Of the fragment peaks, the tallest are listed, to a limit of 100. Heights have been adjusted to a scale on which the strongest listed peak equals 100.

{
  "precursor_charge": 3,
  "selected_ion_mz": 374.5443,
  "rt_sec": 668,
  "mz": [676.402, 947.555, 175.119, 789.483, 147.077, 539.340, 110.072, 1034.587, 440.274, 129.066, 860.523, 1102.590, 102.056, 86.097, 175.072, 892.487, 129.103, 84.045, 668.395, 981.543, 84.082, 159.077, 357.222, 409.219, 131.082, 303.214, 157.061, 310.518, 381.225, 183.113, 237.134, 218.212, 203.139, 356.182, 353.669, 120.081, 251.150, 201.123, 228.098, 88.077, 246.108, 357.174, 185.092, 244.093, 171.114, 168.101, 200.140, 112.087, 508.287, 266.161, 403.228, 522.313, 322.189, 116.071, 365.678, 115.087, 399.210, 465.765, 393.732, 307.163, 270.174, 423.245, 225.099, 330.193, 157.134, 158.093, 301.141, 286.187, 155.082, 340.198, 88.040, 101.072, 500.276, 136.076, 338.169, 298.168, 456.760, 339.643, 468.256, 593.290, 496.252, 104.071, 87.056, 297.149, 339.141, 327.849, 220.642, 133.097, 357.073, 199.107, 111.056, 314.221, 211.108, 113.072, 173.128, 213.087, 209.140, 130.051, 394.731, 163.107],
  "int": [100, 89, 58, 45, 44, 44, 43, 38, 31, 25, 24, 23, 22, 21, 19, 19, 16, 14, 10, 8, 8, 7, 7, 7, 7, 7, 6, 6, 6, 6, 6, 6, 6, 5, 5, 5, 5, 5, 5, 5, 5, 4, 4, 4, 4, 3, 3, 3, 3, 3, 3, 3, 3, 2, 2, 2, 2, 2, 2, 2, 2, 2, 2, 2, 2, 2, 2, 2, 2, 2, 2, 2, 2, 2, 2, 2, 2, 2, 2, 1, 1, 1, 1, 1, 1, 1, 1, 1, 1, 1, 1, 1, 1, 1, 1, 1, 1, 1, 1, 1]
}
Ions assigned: 175.119 y1 +R, 303.214 y2 +K, 440.274 y3 +H, 220.642 y3(2+), 539.340 y4 +V, 270.174 y4(2+), 676.402 y5 +H, 789.483 y6 +L, 860.523 y7 +A, 947.555 y8 +S, 1034.587 y9 +S, 175.072 b2 +SS, 158.093 y1-17, 286.187 y2-17, 423.245 y3-17, 522.313 y4-17, 330.193 y5-17(2+), 465.765 y8-17(2+), 157.061 b2-18, 244.093 b3-18, 147.077 a2, 131.082 int SA-28, 159.077 int SA, 209.140 int HV-28, 228.098 int SSA-18, 237.134 int HV, 246.108 int SSA, 251.150 int LH, 266.161 int HK, 322.189 int ALH, 409.219 int SALH, 84.082 imm. K-17, 86.097 imm. L/I, 110.072 imm. H, 112.087 imm. R-17
Call: SSSALHVHKR
Est. probability: 0.99
PTMs: none
Formula: C47H80N18O14
Calculated mass: 1120.6101 Da
Matched intensity: 70%
Bond coverage: 9 of 9
Stretches of unproven order: none

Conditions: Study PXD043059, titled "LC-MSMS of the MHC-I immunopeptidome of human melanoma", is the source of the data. The biological material was derived from Homo sapiens. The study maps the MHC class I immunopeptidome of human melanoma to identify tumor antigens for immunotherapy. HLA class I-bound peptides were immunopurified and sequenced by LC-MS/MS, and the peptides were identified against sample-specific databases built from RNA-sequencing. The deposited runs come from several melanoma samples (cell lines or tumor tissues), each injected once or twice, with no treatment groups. Sample details: extract: MHC class I immunoprecipitated peptides. The experiment did not involve protease digestion of the sample. What were the spectra measured on? orbitrap.